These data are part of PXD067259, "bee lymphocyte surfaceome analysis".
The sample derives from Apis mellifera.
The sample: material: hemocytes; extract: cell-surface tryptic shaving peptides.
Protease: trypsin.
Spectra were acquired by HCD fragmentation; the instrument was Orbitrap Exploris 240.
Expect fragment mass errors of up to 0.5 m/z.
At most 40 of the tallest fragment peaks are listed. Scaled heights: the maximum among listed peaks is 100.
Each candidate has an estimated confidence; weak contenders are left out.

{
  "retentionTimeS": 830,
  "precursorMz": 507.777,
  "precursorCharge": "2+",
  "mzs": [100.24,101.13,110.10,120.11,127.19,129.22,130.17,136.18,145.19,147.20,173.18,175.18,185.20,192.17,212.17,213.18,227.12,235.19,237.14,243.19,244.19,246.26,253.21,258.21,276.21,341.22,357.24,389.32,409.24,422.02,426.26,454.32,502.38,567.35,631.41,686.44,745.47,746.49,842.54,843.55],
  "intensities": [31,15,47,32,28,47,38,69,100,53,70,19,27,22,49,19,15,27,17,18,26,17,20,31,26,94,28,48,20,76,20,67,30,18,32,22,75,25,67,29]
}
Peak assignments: y1 +K 147.20 | y2 +E 276.21 | y3 +L 389.32 | y4 +I 502.38 | y5 +E 631.41 | y6 +N 745.47 | y7 +P 842.54 | y7++ 422.02 | b2 +AT 173.18 | y1-H2O 129.22 | b3-NH3 253.21 | a2 145.19 | y6 iso1 746.49 | y7 iso1 843.55
Peptide matches:
* ATPNEILEK - 99%
Modified residues: none
Molecular formula: C44H75N11O16
Theoretical neutral mass: 1013.5393 Da
Share of listed intensity explained: 46%
Bond coverage: 7 of 8
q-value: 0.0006
Organism: Apis mellifera
Order not shown by the fragments: A1-T2